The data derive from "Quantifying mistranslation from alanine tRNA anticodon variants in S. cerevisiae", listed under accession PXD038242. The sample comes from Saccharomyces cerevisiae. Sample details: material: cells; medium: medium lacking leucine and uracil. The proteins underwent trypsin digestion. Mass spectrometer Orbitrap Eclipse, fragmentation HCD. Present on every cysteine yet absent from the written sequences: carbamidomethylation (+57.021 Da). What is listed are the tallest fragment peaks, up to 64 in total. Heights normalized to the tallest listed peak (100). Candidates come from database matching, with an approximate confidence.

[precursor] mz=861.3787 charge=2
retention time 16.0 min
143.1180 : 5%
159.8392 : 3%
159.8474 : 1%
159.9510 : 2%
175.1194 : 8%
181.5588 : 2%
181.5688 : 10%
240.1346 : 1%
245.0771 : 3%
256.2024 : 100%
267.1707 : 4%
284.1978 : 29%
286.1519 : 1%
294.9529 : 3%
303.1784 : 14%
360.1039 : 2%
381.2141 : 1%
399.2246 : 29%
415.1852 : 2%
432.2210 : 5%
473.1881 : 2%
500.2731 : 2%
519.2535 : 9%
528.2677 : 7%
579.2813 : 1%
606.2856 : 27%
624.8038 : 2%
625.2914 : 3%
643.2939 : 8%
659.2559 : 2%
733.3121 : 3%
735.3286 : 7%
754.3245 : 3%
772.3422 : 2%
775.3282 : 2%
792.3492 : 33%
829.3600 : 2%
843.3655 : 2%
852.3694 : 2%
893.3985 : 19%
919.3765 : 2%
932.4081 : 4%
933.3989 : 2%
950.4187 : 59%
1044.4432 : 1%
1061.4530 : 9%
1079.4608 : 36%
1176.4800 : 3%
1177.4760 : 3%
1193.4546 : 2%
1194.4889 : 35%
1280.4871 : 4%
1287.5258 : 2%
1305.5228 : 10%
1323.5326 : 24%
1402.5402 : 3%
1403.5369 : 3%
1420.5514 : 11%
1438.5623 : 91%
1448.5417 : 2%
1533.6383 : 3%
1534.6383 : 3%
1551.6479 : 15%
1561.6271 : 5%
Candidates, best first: {"K[+42.0106]LDEDEGTGESSEQR": "high"}
Calculated mass: 1720.7388 Da | Error: +2.4 ppm | Share of listed intensity explained: 92% | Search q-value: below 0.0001 | From protein: U3 small nucleolar RNA-associated protein 9 (UTP9, P38882) | Location: 83-97 | Species: Saccharomyces cerevisiae | Residues whose order the peaks leave open: none
Fragment ions: 175.1194 y1, 303.1784 y2, 432.2210 y3, 519.2535 y4, 606.2856 y5, 735.3286 y6, 792.3492 y7, 893.3985 y8, 950.4187 y9, 1079.4608 y10, 1194.4889 y11, 1323.5326 y12, 1438.5623 y13, 1551.6479 y14, 284.1978 b2, 399.2246 b3, 528.2677 b4, 643.2939 b5, 772.3422 b6, 829.3600 b7, 415.1852 b7 2+, 286.1519 y2-NH3, 775.3282 y7-NH3, 932.4081 y9-H2O, 933.3989 y9-NH3, 1061.4530 y10-H2O, 1176.4800 y11-H2O, 1305.5228 y12-H2O, 1420.5514 y13-H2O, 1533.6383 y14-H2O, 267.1707 b2-NH3, 381.2141 b3-H2O, 754.3245 b6-H2O, 1402.5402 b13-NH3, 143.1180 a1, 256.2024 a2, 500.2731 a4, 852.3694 prec-H2O 2+, 245.0771 DE internal, 360.1039 DED internal, 473.1881 LDED internal, 1177.4760 y11-H2O M+1, 1403.5369 b13-NH3 M+1, 1534.6383 y14-H2O M+1